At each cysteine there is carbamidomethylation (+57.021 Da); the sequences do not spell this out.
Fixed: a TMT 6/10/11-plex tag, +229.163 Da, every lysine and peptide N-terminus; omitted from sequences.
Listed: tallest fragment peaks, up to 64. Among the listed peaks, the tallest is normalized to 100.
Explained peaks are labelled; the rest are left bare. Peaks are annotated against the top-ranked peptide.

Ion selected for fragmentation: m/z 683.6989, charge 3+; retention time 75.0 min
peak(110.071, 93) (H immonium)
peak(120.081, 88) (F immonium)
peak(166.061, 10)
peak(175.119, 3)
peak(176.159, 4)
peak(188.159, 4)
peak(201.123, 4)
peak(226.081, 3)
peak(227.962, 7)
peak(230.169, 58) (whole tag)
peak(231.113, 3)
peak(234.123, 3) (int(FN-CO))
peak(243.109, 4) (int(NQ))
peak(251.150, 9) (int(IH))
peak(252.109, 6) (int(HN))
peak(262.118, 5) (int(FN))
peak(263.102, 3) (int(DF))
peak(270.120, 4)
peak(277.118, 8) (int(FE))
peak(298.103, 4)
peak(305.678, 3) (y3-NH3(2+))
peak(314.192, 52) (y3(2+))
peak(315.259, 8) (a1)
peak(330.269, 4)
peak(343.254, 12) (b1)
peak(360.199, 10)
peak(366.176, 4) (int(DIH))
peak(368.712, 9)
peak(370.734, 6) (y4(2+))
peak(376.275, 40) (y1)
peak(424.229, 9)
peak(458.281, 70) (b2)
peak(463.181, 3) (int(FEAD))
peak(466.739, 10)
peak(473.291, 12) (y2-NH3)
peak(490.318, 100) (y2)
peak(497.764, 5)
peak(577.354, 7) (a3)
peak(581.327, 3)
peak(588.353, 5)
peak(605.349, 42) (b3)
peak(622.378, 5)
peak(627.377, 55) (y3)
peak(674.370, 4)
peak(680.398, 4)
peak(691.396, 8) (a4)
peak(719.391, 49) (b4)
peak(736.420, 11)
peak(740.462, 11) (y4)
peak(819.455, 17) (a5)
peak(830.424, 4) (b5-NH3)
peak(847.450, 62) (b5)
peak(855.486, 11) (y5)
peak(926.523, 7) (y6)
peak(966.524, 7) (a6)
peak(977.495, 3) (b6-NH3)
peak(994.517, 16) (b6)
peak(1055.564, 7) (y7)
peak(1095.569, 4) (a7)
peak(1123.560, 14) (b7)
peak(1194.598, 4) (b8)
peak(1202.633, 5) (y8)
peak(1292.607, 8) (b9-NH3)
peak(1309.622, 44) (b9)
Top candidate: IDFNQFEADIHNK [almost certain]
Modifications: only the fixed ones
Chemical formula: C87[13C]8H143N21[15N]2O27
Calculated monoisotopic mass: 2048.0733 Da
Precursor error: +0.8 ppm
Explained intensity: 89%
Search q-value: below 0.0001
Precursor neutral mass: 2048.075 Da
Stretches of unproven order: none

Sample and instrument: Sample species: Drosophila melanogaster. Sample conditions: material: embryos; time: 18-24 h after egg laying; extract: anti-HA immunoprecipitation; mixed conditions: BRWD3-HA IP and Oregon-R control IP, 3 replicates each. Protease for the digest: trypsin. Fragmentation was carried out by HCD, with Orbitrap Fusion as the instrument.